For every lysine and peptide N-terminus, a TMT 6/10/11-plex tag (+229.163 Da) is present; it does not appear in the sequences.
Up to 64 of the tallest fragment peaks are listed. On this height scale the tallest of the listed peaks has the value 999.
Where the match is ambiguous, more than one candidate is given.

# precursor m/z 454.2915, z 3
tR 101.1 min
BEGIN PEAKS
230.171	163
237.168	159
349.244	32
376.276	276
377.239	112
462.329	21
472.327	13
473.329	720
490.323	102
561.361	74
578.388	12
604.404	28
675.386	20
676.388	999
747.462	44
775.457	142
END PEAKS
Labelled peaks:
376.276 → y1
473.329 → y2
237.168 → y2^2
377.239 → b1
490.323 → b2
561.361 → b3
676.388 → b4
775.457 → b5
349.244 → a1
462.329 → a2
747.462 → a5
230.171 → intact tag
Match: FIADVIPK
Estimated confidence: firm, 99%
Molecular formula: C60[13C]8H111N11[15N]2O15
Error: -0.4 ppm
Share of listed intensity explained: 97%
Precursor neutral mass: 1359.853 Da
Order not fixed by the main ion series: none

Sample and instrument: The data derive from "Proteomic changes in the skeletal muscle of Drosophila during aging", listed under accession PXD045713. Derived from Drosophila melanogaster. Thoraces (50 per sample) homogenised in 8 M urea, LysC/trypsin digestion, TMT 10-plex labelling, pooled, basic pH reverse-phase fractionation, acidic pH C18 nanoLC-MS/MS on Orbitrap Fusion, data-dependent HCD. Conditions of this sample: run type: fraction series; strain: w1118; material: thorax (skeletal muscle), male; mixed conditions: age 1 week and 8 weeks; fraction: 8. Proteolytic enzyme: trypsin. Mass spectrometer: Orbitrap Fusion. Fragmentation method: HCD.